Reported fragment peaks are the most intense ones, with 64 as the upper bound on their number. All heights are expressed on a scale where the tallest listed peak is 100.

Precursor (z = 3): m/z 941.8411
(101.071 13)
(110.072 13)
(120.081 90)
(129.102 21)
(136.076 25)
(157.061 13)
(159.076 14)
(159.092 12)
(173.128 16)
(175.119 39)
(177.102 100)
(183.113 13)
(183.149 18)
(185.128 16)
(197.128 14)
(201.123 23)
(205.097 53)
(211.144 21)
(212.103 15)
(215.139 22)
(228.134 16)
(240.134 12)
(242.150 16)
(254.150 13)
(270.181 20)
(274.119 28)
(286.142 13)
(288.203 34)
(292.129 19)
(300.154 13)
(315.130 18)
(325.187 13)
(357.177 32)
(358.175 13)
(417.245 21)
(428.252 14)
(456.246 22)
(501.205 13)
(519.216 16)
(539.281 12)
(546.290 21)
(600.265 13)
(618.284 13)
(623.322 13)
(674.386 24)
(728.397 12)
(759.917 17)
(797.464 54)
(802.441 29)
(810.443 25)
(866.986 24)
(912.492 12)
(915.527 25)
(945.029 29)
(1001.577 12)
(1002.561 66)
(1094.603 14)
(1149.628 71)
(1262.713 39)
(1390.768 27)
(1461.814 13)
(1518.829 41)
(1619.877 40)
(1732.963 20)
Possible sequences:
1. GFSSGTVDALGVLTGAQLFSLQKEELR [99%]
Mods: none; Calculated monoisotopic mass: 2822.4814 Da; Precursor error: +7.1 ppm; Share of listed intensity explained: 76%; Backbone bonds with an ion: 20 of 26; Protein: Epidermal growth factor receptor kinase substrate 8-like protein 1 (EPS8L1, Q8TE68); Taxon: Homo sapiens; Observed mass: 2822.501 Da; Order not fixed by the main ion series: G1-F2, S4-V7, D8-A9, G11-V12
Peak assignments:
(101.071 13) = imm(Q)
(110.072 13) = n/a
(120.081 90) = imm(F)
(129.102 21) = n/a
(136.076 25) = n/a
(157.061 13) = n/a
(159.076 14) = internal GT
(159.092 12) = n/a
(173.128 16) = internal TV-CO
(175.119 39) = y1
(177.102 100) = a2
(183.113 13) = internal TV-H2O
(183.149 18) = n/a
(185.128 16) = internal AL
(197.128 14) = internal LT-H2O
(201.123 23) = internal TV
(205.097 53) = b2
(211.144 21) = n/a
(212.103 15) = n/a
(215.139 22) = internal LT
(228.134 16) = n/a
(240.134 12) = n/a
(242.150 16) = internal QL
(254.150 13) = n/a
(270.181 20) = internal LGV
(274.119 28) = b3-H2O
(286.142 13) = internal VDA
(288.203 34) = y2
(292.129 19) = b3
(300.154 13) = internal DAL
(315.130 18) = n/a
(325.187 13) = n/a
(357.177 32) = internal DALG
(358.175 13) = internal TGAQ
(417.245 21) = y3
(428.252 14) = n/a
(456.246 22) = n/a
(501.205 13) = n/a
(519.216 16) = b6-H2O
(539.281 12) = n/a
(546.290 21) = y4
(600.265 13) = n/a
(618.284 13) = b7-H2O
(623.322 13) = n/a
(674.386 24) = y5
(728.397 12) = n/a
(759.917 17) = y13++
(797.464 54) = n/a
(802.441 29) = y6
(810.443 25) = y14++
(866.986 24) = y15++
(912.492 12) = n/a
(915.527 25) = y7
(945.029 29) = y17++
(1001.577 12) = y18++
(1002.561 66) = y8
(1094.603 14) = y20++
(1149.628 71) = y9
(1262.713 39) = y10
(1390.768 27) = y11
(1461.814 13) = y12
(1518.829 41) = y13
(1619.877 40) = y14
(1732.963 20) = y15

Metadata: The specimen is from Homo sapiens. Sample conditions: material: breast tumour tissue (FFPE) spiked with super-SILAC mix. For digestion, trypsin was used. Fragmentation | HCD.